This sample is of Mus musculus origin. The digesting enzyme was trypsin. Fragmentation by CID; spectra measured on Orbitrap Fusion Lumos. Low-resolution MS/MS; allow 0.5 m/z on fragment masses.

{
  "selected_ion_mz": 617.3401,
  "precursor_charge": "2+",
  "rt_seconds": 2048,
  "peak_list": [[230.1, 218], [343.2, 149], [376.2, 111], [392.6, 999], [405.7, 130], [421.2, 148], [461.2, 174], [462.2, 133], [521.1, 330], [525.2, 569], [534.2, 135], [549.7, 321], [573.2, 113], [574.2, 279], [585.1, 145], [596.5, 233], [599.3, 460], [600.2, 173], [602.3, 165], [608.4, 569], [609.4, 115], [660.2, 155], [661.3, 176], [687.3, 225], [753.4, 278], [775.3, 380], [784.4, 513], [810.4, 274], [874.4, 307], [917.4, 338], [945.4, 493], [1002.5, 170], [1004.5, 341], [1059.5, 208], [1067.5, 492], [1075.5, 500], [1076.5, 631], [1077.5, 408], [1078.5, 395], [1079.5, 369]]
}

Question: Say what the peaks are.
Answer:
* 230.1 = y5++
* 343.2 = y4-NH3
* 461.2 = b3
* 573.2 = y6
* 574.2 = b4
* 608.4 = precursor-H2O++
* 660.2 = y7
* 661.3 = b5
* 775.3 = b6
* 874.4 = b7
* 917.4 = y10
* 945.4 = b8
* 1002.5 = b9
* 1059.5 = b10

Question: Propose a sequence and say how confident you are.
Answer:
* [TMT6plex]-SGSLSNVAGGR [99%]

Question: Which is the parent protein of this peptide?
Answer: Caskin-1 (Caskin1, Q6P9K8), residues 388 to 398.

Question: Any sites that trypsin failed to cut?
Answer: No, none.

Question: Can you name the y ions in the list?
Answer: y5, y6, y7 and y10.

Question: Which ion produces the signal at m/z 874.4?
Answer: The m/z 874.4 peak is b7, meaning the first 7 residues (SGSLSNV), charge 1+.